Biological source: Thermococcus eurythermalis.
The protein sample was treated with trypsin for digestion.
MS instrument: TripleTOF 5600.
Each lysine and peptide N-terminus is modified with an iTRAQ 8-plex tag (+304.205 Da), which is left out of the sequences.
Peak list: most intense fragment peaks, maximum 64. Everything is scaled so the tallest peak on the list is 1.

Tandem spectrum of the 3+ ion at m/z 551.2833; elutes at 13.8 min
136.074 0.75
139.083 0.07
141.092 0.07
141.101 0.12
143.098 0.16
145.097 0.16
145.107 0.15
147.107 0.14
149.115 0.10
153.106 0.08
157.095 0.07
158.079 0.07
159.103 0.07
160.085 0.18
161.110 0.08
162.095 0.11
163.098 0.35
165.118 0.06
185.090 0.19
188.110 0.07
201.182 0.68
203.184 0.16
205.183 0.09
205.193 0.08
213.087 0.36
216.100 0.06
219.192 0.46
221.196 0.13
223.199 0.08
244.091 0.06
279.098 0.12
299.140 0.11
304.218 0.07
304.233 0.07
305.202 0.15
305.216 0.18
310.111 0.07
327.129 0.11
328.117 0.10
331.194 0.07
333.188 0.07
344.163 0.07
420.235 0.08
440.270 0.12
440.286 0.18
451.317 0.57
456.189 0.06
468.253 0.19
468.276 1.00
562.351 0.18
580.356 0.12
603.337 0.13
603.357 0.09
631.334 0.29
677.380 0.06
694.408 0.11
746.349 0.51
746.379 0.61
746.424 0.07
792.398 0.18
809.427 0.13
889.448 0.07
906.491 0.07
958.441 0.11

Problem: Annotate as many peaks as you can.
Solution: 451.317 y1 +K | 580.356 y2 +E | 694.408 y3 +N | 809.427 y4 +D | 906.491 y5 +P | 468.276 b1 +Y | 631.334 b2 +Y | 746.379 b3 +D | 958.441 b5 +PD | 562.351 y2-H2O | 677.380 y3-NH3 | 792.398 y4-NH3 | 889.448 y5-NH3 | 440.286 a1 | 603.337 a2 | 185.090 int DP-CO | 213.087 int DP | 244.091 int NE | 279.098 int YD | 327.129 int PDN | 136.074 Y immonium

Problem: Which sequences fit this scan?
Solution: YYDPDNEK
Estimated confidence: secure, 99%

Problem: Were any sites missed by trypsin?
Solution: No.

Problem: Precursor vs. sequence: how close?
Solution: The calculated value is m/z 551.2856, and the resulting error is -4.2 ppm.